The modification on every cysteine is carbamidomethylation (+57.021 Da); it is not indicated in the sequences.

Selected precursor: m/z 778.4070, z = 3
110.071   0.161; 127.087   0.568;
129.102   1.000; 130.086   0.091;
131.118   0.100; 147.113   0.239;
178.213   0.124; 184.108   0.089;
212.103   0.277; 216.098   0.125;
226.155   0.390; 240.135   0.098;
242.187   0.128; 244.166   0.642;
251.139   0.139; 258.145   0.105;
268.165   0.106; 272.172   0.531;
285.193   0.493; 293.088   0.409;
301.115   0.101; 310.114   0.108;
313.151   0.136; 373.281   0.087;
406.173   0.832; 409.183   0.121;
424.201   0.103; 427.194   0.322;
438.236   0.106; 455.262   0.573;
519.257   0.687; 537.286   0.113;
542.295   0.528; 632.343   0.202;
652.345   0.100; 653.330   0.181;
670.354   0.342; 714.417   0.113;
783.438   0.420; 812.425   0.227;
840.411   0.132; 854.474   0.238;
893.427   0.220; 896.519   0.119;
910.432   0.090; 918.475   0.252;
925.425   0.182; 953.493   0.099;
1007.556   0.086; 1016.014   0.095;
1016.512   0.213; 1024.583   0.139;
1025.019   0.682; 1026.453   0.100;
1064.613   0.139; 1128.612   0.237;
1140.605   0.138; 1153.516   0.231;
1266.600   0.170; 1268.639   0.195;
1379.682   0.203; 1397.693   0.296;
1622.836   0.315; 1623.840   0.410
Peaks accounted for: 147.113 y1; 244.166 y2; 455.262 y4; 542.295 y5; 670.354 y6; 783.438 y7; 896.519 y8; 1024.583 y9; 1268.639 y11; 1397.693 y12; 1622.836 y14; 1025.019 y18^2; 129.102 y1-18; 130.086 y1-17; 226.155 y2-18; 438.236 y4-17; 652.345 y6-18; 653.330 y6-17; 1007.556 y9-17; 1379.682 y12-18; 1016.014 y18-18^2; 1016.512 y18-17^2; 313.151 internal-PNT; 427.194 internal-PNTN; 1623.840 y14+i
Assignment: [Acetyl]-IKPNTNPKEEDQIIQSPNPK with an M+1 precursor, 60% / [Acetyl]-IKPN[Deamidated]TNPKEEDQIIQSPNPK, 15% / [Acetyl]-IKPNTN[Deamidated]PKEEDQIIQSPNPK, 15%

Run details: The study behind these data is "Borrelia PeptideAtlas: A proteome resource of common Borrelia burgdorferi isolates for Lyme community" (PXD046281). Sampled organism(s): Borreliella burgdorferi. Experimental condition: run type: fraction series; strain: B31-5A4; extract: total proteome, high pH reversed-phase fractionation; fraction: fraction 11.